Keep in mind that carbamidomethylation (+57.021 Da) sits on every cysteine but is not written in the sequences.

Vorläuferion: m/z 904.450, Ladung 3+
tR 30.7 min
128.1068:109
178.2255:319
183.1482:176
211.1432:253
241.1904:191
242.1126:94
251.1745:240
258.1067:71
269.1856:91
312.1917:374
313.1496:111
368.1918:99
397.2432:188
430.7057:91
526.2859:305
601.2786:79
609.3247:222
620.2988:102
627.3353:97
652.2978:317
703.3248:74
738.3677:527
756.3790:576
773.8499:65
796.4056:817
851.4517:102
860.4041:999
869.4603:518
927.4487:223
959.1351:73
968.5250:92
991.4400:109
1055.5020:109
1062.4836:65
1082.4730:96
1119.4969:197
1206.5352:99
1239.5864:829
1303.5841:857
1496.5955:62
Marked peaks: 860.4041 (y7) | 430.7057 (y7++) | 991.4400 (y8) | 1062.4836 (y9) | 1119.4969 (y10) | 1206.5352 (y11) | 1303.5841 (y12) | 652.2978 (y12++) | 269.1856 (b2) | 397.2432 (b3) | 526.2859 (b4) | 627.3353 (b5) | 756.3790 (b6) | 869.4603 (b7) | 968.5250 (b8) | 796.4056 (y7-CH4SO) | 927.4487 (y8-CH4SO) | 1055.5020 (y10-CH4SO) | 1239.5864 (y12-CH4SO) | 620.2988 (y12-CH4SO++) | 251.1745 (b2-H2O) | 609.3247 (b5-H2O) | 738.3677 (b6-H2O) | 851.4517 (b7-H2O) | 128.1068 (a1) | 241.1904 (a2) | 183.1482 (int. PL-CO) | 211.1432 (int. PL) | 242.1126 (int. PSG) | 258.1067 (int. QE) | 312.1917 (int. PLT) | 313.1496 (int. PSGA)
Putative peptide: [Acetyl]-LLQETELVEPLTPSGAMPNQAQM[Oxidation]R
P(correct): 0.85
Runners-up: none close
Backbone bonds with an ion: 13 of 23 | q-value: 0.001 | From protein: Receptor tyrosine-protein kinase erbB-2 (ERBB2, P04626) | Protein positions: 690-713 | Taxon: Homo sapiens | Residues the ladder does not order: L1-L2, E9-T12, P18-R24

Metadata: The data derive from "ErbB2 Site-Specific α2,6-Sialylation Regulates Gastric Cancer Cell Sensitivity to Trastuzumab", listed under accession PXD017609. In terms of species, the sample is from Homo sapiens. The study maps site-specific N-glycosylation of the ErbB2 receptor in gastric cancer cells and asks how ST6Gal1-mediated alpha2,6-sialylation affects trastuzumab sensitivity. ErbB2 was immunoprecipitated from NCI-N87 wild-type and three CRISPR ST6GAL1 knockout clones (two biological replicates), gel-purified and analysed by glycoproteomics. The sample: material: ErbB2 immunoprecipitate, gel band. The enzyme used for digestion was trypsin. These are HCD spectra acquired on Orbitrap Fusion.